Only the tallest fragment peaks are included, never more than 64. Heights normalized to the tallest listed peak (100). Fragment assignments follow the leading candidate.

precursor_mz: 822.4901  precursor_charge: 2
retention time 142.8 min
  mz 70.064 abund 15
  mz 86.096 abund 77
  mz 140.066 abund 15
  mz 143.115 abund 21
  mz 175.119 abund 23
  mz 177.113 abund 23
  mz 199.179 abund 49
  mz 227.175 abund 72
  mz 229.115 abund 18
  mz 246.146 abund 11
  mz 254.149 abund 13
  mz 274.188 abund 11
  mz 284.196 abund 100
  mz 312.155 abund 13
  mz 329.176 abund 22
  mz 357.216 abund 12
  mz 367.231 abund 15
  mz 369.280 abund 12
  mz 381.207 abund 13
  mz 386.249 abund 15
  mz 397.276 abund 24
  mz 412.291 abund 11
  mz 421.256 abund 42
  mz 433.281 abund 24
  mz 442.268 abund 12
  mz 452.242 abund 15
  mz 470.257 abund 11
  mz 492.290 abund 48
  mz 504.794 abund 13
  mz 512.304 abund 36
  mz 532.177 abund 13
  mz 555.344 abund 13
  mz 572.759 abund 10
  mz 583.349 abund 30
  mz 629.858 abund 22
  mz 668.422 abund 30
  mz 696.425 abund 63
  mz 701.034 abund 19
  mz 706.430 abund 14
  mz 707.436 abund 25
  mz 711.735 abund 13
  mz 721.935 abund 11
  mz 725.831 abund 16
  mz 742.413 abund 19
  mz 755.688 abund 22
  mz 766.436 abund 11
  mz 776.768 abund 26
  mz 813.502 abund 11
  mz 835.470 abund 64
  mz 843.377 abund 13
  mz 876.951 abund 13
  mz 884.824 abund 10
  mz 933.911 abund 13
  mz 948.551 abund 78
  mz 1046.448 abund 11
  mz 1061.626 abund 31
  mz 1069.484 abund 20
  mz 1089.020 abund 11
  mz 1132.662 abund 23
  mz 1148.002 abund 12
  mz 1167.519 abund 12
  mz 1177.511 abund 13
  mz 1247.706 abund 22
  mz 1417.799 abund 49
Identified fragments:
- b3, 284.20
- y8, 948.55
- Imm-L/I, 86.10
- b2, 227.18
- y7, 835.47
- b7, 696.43
- y13, 1417.80
- a2, 199.18
- y4, 492.29
- y3, 421.26
- b5, 512.30
- y9, 1061.63
- b6, 583.35
- b4, 397.28
- y10, 1132.66
- y1, 175.12
- y11, 1247.71
- y6, 706.43
- y2, 274.19
Peptide candidates:
1. ILGLDAIIETLAFVR (99%)
Elemental formula: C77H130N18O21; Mass error: -0.1 ppm; Intensity explained: 55%; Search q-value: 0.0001; Neutral mass: 1642.966 Da

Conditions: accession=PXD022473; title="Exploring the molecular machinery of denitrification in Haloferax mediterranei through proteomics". The biological material was derived from Haloferax mediterranei ATCC 33500. Recorded for this sample: strain: R-4 (ATCC 33500); material: membrane fraction (detergent micelles); genotype: wild type; treatment: anaerobic with 50 mM nitrate (denitrifying); time: 6 days anaerobic incubation; medium: 20% salt water with 0.5% yeast extract; extract: Triton X-100 solubilised membrane proteins; method: reversed-phase peptide LC, positive ESI QTOF, Auto MS/MS. Digestion of the proteins employed trypsin. The experiment used CID for fragmentation.